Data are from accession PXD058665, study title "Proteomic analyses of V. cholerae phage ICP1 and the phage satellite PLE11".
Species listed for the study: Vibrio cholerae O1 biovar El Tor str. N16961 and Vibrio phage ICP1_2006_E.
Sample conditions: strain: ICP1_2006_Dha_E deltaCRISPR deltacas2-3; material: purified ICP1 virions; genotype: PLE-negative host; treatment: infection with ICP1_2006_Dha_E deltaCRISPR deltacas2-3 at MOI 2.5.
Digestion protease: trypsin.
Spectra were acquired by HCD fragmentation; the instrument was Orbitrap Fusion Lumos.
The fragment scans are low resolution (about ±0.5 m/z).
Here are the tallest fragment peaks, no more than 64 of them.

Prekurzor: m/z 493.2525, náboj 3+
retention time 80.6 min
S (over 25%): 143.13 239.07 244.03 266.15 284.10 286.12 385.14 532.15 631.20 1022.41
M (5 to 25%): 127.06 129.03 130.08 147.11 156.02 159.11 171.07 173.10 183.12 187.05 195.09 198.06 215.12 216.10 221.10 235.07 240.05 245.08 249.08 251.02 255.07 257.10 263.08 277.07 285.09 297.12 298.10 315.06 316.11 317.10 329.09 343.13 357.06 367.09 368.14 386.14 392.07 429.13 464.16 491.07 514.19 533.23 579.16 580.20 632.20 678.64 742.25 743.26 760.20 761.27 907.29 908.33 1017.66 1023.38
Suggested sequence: LGDAVDFQ(deam)VFTHK, probable, 95%
Modifications: deamidation on Q8
Formula: C68H100N16O21
Backbone bonds with an ion: 10 of 12
Protein: Putative major head protein (ORF122, F1D1E5)
Peaks accounted for: 284.10 -> y2, 286.12 -> b3 or b6^2+, 532.15 -> y4, 385.14 -> y3, 1022.41 -> y8, 266.15 -> y2-18, 631.20 -> y5, 171.07 -> b2, 907.29 -> y7, 760.20 -> y6, 1023.38 -> y8 isotope, 632.20 -> y5 isotope, 357.06 -> b4, 316.11 -> y5^2+, 277.07 -> b6-18^2+, 367.09 -> y3-18, 129.03 -> y1-18, 761.27 -> y6 isotope, 147.11 -> y1, 514.19 -> y4-18, 533.23 -> y4 isotope, 329.09 -> a4, 908.33 -> y7 isotope